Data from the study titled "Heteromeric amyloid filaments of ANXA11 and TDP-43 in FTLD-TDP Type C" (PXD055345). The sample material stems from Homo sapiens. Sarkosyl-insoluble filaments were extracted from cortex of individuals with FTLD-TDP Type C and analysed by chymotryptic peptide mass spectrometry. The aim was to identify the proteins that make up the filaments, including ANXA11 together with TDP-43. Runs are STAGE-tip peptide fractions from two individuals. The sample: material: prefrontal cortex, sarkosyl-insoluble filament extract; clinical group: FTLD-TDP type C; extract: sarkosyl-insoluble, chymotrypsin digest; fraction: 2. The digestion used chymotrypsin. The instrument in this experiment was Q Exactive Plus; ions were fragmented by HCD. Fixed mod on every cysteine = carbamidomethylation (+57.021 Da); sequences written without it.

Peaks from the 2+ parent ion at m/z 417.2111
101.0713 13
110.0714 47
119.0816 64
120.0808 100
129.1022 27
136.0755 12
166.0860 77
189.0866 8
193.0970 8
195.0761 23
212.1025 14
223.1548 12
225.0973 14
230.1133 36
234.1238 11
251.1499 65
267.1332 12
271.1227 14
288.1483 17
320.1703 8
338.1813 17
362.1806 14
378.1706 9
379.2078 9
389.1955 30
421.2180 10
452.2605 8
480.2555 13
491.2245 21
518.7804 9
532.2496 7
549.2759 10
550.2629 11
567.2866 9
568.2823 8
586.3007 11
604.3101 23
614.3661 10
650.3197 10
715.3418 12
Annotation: 166.0860 y1, 267.1332 y2, 491.2245 y4, 604.3101 y5, 230.1133 b2, 480.2555 b4, 567.2866 b5, 586.3007 y5-H2O, 715.3418 y6-NH3, 212.1025 b2-H2O, 549.2759 b5-H2O, 550.2629 b5-NH3, 650.3197 b6-H2O, 452.2605 a4, 189.0866 ST internal, 223.1548 LH-CO internal, 225.0973 HS internal, 251.1499 LH internal, 320.1703 LHS-H2O internal, 338.1813 LHS internal, 379.2078 QLH internal, 101.0713 imm Q, 110.0714 imm H, 120.0808 imm F
Top candidate: TQLHSTF
P(correct): 0.99
Formula: C37H56N10O12 | Backbone bonds with an ion: 5 of 6 | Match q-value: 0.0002 | Protein match: Protein kinase C gamma type (PRKCG, P05129)